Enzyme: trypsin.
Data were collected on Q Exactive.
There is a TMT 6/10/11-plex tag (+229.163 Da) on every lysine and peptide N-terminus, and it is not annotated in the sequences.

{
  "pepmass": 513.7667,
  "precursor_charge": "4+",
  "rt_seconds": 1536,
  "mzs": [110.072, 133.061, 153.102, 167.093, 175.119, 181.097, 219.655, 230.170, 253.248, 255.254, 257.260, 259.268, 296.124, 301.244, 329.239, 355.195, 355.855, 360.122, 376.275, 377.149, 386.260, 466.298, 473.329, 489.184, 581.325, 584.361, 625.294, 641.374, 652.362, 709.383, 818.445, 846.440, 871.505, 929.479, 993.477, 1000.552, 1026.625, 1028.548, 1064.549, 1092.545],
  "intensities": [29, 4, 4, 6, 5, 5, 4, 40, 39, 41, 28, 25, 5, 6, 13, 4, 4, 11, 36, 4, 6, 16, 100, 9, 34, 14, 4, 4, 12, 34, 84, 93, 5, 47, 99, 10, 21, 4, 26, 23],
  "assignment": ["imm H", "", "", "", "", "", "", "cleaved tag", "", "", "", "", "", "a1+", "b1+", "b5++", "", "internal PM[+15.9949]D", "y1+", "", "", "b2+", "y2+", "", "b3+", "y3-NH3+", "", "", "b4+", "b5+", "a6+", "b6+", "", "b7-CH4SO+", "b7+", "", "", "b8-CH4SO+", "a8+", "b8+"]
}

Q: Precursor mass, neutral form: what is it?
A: With 1.00728 as the proton mass, (m/z − 1.00728) × 4 = 2051.038 Da.

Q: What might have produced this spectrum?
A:
1) VHDAGHM[+15.9949]VPM[+15.9949]DQPK | almost certain

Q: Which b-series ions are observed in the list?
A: b1, b2, b3, b4, b5, b6, b7 and b8.

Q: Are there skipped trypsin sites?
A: Zero.

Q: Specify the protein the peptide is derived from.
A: Serine carboxypeptidase-like (Q41005, Pisum sativum), residues 245 to 258 (not unique: other genes encoding it, 2).